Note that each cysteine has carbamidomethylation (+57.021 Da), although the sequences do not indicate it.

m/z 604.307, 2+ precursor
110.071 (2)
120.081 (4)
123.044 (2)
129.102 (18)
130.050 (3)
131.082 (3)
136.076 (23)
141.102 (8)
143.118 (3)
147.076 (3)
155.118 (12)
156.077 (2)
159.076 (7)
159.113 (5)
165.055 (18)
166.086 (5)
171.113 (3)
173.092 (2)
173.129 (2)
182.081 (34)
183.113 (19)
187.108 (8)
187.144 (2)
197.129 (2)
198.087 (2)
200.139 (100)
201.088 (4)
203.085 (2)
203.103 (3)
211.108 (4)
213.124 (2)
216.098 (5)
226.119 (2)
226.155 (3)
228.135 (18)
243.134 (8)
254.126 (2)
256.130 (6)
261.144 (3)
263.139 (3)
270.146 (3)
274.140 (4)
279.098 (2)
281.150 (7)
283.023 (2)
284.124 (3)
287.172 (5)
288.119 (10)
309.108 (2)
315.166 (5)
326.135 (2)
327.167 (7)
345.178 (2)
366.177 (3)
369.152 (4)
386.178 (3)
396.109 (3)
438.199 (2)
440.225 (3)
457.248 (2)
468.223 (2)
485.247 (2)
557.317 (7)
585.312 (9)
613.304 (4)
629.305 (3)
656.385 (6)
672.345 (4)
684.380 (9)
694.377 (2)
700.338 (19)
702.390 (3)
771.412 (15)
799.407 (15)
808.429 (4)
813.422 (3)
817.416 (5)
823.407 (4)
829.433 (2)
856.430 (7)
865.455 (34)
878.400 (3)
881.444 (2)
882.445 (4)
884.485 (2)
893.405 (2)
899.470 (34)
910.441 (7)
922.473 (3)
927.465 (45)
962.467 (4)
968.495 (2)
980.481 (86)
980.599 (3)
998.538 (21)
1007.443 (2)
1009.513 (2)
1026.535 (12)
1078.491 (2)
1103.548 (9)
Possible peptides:
  NIDGGRVSGAVY (99%)
Calculated monoisotopic mass: 1206.5993 Da
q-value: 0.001
Source protein: Sphingosine-1-phosphate lyase (spl-1, Q9Y194)
Residues whose order the peaks leave open: N1-I2, G5-R6, V7-S8
Ion assignments:
136.076	imm Y
143.118	internal-AV-CO
159.113	internal-VS-CO
171.113	internal-AV
182.081	y1
187.108	internal-VS
198.087	internal-SGA-H2O
200.139	a2
211.108	b2-NH3
216.098	internal-SGA
228.135	b2
263.139	y2-H2O
281.150	y2
315.166	a3
326.135	b3-NH3
386.178	internal-DGGR
585.312	a6
613.304	b6
771.412	a8
799.407	b8
808.429	y8
856.430	b9
865.455	y9
899.470	a10
910.441	b10-NH3
927.465	b10
962.467	y10-H2O
980.481	y10
998.538	a11
1009.513	b11-NH3
1026.535	b11

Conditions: The sample under study is from Caenorhabditis elegans. Recorded for this sample: strain: syp-4::ha(ie29); gfp::cosa-1(meIs8); genotype: HA-tagged SYP-4, GFP-tagged COSA-1; material: meiotic nuclei from germline; time: young adult (48 hours after L1); medium: peptone-enriched nematode growth medium with E. coli OP50; treatment: bait: anti-HA antibody (SYP-4::HA); extract: anti-HA immunoprecipitation, in-gel digestion. Enzyme used for proteolysis: chymotrypsin.